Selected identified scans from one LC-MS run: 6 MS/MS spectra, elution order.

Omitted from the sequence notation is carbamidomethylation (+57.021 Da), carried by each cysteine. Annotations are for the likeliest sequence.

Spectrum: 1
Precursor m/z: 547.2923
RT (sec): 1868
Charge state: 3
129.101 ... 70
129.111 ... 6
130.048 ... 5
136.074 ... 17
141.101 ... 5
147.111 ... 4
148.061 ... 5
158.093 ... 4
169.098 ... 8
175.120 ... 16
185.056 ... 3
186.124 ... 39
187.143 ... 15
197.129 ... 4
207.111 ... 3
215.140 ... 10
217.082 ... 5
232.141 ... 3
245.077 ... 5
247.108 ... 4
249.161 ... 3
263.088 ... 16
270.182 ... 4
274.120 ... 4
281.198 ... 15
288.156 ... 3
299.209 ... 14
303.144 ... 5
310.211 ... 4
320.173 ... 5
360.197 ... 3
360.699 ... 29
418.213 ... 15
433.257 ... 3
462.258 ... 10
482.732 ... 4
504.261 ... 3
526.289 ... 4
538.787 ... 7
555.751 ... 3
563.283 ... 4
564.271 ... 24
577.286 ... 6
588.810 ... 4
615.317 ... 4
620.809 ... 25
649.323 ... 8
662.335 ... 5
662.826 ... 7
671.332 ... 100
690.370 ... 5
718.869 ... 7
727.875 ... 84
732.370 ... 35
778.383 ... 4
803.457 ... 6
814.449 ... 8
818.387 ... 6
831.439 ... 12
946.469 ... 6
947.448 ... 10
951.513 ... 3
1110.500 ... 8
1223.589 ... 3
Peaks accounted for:
175.12	y1
232.14	y2
360.20	y3
360.70	y6 2+
418.21	y7 2+
482.73	y8 2+
564.27	y9 2+
620.81	y10 2+
671.33	y11 2+
727.88	y12 2+
186.12	b2
299.21	b3
538.79	b9 2+
158.09	y1-NH3
818.39	y7-NH3
1110.50	y9-NH3
555.75	y9-NH3 2+
1223.59	y10-NH3
662.83	y11-NH3 2+
718.87	y12-H2O 2+
169.10	b2-NH3
281.20	b3-H2O
141.10	b3-H2O 2+
187.14	internal IT-CO
197.13	internal IT-H2O
215.14	internal IT
217.08	internal ED-CO
245.08	internal ED
136.07	imm Y
Proposed peptide: GKITLYEDRGFQGR
Posterior probability: 99%
Modifications: none
Precursor mass error: +4.4 ppm
Bonds covered: 11 of 13
Protein match: Gamma-crystallin D (CRYGD, P07320)
Species: Homo sapiens
Observed mass: 1638.855 Da

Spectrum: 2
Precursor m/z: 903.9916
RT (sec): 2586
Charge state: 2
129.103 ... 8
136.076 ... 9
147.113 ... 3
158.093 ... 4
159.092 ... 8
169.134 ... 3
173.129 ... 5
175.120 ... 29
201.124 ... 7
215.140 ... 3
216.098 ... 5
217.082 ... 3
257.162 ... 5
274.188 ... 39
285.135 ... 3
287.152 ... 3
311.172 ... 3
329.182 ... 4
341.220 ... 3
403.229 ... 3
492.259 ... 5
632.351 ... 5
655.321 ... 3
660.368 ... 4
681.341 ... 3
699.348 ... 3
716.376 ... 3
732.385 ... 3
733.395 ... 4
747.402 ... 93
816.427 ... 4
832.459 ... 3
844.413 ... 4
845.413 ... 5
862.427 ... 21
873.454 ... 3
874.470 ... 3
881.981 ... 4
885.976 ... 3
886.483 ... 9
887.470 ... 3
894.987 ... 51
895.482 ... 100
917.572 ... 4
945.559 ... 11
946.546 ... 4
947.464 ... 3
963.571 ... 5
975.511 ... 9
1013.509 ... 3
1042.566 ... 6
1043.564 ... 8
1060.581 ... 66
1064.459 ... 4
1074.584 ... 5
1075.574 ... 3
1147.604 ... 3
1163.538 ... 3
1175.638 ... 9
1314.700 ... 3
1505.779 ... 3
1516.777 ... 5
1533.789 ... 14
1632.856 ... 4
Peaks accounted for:
175.12	y1
274.19	y2
403.23	y3
660.37	y6
747.40	y7
862.43	y8
975.51	y9
1074.58	y10
1175.64	y11
216.10	b2
329.18	b3
632.35	b5
733.40	b6
832.46	b7
945.56	b8
1060.58	b9
1147.60	b10
1533.79	b14
1632.86	b15
158.09	y1-NH3
257.16	y2-NH3
844.41	y8-H2O
845.41	y8-NH3
1314.70	y12-NH3
311.17	b3-H2O
716.38	b6-NH3
1042.57	b9-H2O
1043.56	b9-NH3
1516.78	b14-NH3
894.99	precursor-H2O 2+
895.48	precursor-NH3 2+
173.13	internal SL-CO
201.12	internal SL
217.08	internal SE
Proposed peptide: QSLFRTVLDSGISEVR
Posterior probability: 99%
Modifications: none
Precursor mass error: +2.8 ppm
Bonds covered: 11 of 15
Protein match: Alpha-crystallin A chain (CRYAA, P02489)
Species: Homo sapiens
Observed mass: 1805.969 Da

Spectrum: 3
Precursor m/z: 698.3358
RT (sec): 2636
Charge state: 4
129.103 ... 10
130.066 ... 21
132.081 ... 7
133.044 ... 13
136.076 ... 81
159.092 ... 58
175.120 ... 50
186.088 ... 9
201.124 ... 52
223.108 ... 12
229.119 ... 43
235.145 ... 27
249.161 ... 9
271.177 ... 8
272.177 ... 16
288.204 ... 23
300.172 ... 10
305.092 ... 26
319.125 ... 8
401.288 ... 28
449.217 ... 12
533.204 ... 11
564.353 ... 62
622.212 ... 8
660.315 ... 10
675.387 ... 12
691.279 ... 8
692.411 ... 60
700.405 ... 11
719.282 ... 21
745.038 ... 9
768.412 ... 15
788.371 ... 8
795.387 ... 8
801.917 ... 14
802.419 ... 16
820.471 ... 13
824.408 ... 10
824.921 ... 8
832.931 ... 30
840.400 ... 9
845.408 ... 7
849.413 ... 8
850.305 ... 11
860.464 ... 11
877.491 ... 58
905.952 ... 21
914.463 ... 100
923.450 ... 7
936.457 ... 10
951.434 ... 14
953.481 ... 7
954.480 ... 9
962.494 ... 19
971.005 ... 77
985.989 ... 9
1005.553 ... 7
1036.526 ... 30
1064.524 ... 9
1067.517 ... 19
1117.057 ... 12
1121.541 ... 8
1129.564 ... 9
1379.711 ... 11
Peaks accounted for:
175.12	y1
288.20	y2
401.29	y3
564.35	y4
692.41	y5
820.47	y6
877.49	y7
1005.55	y8
1379.71	y11
768.41	y12 2+
832.93	y13 2+
914.46	y14 2+
971.01	y15 2+
1036.53	y16 2+
1129.56	y17 2+
229.12	b2
533.20	b5
719.28	b6
271.18	y2-NH3
675.39	y5-NH3
860.46	y7-NH3
905.95	y14-NH3 2+
962.49	y15-NH3 2+
201.12	a2
186.09	internal QG
305.09	internal SGC
449.22	internal YER
133.04	imm C(cam)
136.08	imm Y
159.09	imm W
Proposed peptide: VESGCWMLYERPNYQGQQYLLR
Posterior probability: 99%
Modifications: only the fixed ones
Precursor mass error: +3.1 ppm
Bonds covered: 16 of 21
Protein match: Gamma-crystallin C (CRYGC, P07315)
Species: Homo sapiens
Observed mass: 2789.314 Da

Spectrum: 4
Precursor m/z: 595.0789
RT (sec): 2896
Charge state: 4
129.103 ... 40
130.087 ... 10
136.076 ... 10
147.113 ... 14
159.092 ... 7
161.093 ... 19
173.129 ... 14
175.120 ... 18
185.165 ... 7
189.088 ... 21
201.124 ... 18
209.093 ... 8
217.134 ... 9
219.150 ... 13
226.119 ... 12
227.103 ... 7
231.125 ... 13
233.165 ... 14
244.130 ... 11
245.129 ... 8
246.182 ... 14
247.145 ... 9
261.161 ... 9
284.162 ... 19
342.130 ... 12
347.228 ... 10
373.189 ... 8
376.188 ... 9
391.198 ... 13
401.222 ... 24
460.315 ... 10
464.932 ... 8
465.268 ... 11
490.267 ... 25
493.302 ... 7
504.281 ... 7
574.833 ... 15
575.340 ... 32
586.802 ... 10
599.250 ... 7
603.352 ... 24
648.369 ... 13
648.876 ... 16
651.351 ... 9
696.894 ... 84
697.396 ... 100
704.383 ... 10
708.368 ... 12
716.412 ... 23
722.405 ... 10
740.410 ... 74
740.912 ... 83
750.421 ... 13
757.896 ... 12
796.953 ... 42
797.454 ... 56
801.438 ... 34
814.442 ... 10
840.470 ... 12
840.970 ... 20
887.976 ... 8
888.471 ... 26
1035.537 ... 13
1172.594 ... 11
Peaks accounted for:
147.11	y1
246.18	y2
347.23	y3
460.32	y4
575.34	y5
704.38	y6
801.44	y7
401.22	y7 2+
888.47	y8
1035.54	y9
1172.59	y10
586.80	y10 2+
757.90	y13 2+
814.44	y14 2+
887.98	y15 2+
244.13	b2
391.20	b3
490.27	b4
603.35	b5
750.42	b6
129.10	y1-H2O
130.09	y1-NH3
226.12	b2-H2O
227.10	b2-NH3
373.19	b3-H2O
342.13	internal PED
376.19	internal FLD
Proposed peptide: DKFVIFLDVKHFSPEDLTVK
Posterior probability: 99%
Modifications: none
Precursor mass error: +5.7 ppm
Bonds covered: 16 of 19
Protein match: Alpha-crystallin A chain (CRYAA, P02489)
Species: Homo sapiens
Observed mass: 2376.286 Da

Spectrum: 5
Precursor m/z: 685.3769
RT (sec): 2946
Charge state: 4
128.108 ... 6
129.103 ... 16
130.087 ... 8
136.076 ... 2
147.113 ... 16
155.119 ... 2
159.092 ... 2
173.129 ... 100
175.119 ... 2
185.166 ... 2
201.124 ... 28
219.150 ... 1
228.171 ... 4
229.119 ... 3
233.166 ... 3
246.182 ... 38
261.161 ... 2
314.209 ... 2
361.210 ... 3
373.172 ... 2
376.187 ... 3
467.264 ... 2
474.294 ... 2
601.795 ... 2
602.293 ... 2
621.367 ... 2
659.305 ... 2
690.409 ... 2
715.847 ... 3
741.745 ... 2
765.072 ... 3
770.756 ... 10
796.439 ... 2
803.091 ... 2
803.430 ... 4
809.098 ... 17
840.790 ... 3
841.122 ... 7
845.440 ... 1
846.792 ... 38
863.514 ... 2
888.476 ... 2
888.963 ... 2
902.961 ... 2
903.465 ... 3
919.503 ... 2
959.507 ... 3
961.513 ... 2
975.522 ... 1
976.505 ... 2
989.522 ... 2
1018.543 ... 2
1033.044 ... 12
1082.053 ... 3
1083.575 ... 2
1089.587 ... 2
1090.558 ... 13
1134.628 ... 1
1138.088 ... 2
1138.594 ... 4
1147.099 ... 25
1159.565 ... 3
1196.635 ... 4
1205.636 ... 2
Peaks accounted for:
147.11	y1
246.18	y2
361.21	y3
474.29	y4
621.37	y5
690.41	y11 2+
741.75	y19 3+
770.76	y20 3+
809.10	y21 3+
846.79	y22 3+
201.12	b2
314.21	b3
129.10	y1-H2O
130.09	y1-NH3
228.17	y2-H2O
1018.54	y17-NH3 2+
173.13	a2
229.12	internal LD
233.17	internal IF-CO
261.16	internal IF
373.17	internal LDSG
376.19	internal FLD
Proposed peptide: TVLDSGISEVRSDRDKFVIFLDVK
Posterior probability: 90%
Modifications: none
Precursor mass error: +4.9 ppm
Bonds covered: 10 of 23
Protein match: Alpha-crystallin A chain (CRYAA, P02489)
Species: Homo sapiens
Observed mass: 2737.478 Da

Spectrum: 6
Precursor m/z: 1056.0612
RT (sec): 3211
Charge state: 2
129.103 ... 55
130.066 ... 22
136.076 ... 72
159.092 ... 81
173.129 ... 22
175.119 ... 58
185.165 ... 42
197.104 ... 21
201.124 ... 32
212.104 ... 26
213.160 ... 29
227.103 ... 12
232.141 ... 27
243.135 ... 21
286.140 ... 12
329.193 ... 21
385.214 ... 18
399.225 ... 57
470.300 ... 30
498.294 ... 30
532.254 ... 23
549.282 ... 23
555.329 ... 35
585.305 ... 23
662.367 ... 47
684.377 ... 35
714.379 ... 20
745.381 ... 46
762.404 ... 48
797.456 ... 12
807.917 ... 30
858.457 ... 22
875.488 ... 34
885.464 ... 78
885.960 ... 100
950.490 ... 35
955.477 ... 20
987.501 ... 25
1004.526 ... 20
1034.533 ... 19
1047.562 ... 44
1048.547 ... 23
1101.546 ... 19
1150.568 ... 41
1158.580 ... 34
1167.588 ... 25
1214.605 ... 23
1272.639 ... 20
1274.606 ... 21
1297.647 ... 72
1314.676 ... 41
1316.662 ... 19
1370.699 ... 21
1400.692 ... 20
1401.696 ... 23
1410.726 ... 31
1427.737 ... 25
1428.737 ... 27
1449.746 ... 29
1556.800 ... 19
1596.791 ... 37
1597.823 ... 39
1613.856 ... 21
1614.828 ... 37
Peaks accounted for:
175.12	y1
232.14	y2
762.40	y6
875.49	y7
1004.53	y8
1167.59	y9
1314.68	y10
1427.74	y11
714.38	y11 2+
885.46	y14 2+
213.16	b2
399.23	b4
498.29	b5
684.38	b6
797.46	b7
745.38	y6-NH3
858.46	y7-NH3
987.50	y8-NH3
1150.57	y9-NH3
1297.65	y10-NH3
1410.73	y11-NH3
1596.79	y12-NH3
185.17	a2
470.30	a5
212.10	internal PN
243.14	internal LE
286.14	internal EGV
136.08	imm Y
159.09	imm W
885.96	y14 2+ isotope
1428.74	y11 isotope
Proposed peptide: VLEGVWIFYELPNYRGR
Posterior probability: 99%
Modifications: none
Precursor mass error: +3.7 ppm
Bonds covered: 12 of 16
Protein match: Gamma-crystallin S (CRYGS, P22914)
Species: Homo sapiens
Observed mass: 2110.108 Da

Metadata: The sample was prepared from Homo sapiens. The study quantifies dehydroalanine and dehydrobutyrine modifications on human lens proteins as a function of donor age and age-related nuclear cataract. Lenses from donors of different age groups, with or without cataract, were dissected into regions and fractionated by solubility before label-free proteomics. Proteins were proteolysed with trypsin. Fragmentation: HCD; instrument: Q Exactive.